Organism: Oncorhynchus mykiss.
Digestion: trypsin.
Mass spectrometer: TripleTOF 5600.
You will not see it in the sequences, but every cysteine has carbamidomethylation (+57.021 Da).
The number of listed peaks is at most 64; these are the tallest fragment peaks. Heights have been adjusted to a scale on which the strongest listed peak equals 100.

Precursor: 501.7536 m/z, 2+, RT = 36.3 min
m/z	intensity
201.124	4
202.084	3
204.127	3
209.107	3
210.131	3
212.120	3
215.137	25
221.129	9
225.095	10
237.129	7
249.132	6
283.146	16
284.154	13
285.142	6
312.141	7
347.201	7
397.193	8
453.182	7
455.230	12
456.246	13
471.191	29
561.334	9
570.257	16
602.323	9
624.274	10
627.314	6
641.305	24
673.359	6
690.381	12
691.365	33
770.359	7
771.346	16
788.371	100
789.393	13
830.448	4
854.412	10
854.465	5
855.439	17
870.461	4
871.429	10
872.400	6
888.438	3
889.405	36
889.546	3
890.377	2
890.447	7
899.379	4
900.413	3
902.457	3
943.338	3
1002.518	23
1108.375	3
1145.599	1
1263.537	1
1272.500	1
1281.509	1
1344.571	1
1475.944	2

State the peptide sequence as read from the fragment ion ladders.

The precursor appears at m/z 501.7536 with charge 2+; its neutral mass is 1001.493 Da.

y series, read from the C-terminus, beginning at water plus a proton (19.018):
y? 471.191: +452.173 = a gap (residues unknown)
y? 570.257: +99.066 = V
y? 641.305: +71.048 = A
y? 788.371: +147.066 = F
y? 889.405: +101.034 = T
From the last y ion up to MH+: 113.09 = L/I

The b ladder begins at 1.007 (a proton) and is read from the N-terminus:
b2 215.137: +214.130 = possibly L/I + T
b? 870.461: +655.324 = a gap (residues unknown)
Last b ion to whole peptide (MH+, less water): 114.03 = N

Joining the ladders at b 870.461 and y 471.191: 338.14 = a gap (residues unknown)

These steps get as far as LTFAV[338.14]N, leaving the gaps open. Read L as L or I.

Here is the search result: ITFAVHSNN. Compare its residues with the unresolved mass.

HSN accounts for the 338.14 gap (calc. 338.134).
The peptide's calculated mass is 1001.493 Da.

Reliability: 99%
Peaks accounted for:
b2 215.137
int(HS) 225.095
y6-H2O++ 312.141
y4-H2O 453.182
y4 471.191
y5 570.257
y6-NH3 624.274
y6 641.305
y7-H2O 770.359
y7-NH3 771.346
y7 788.371
b8 870.461
y8-NH3 872.400
y8 889.405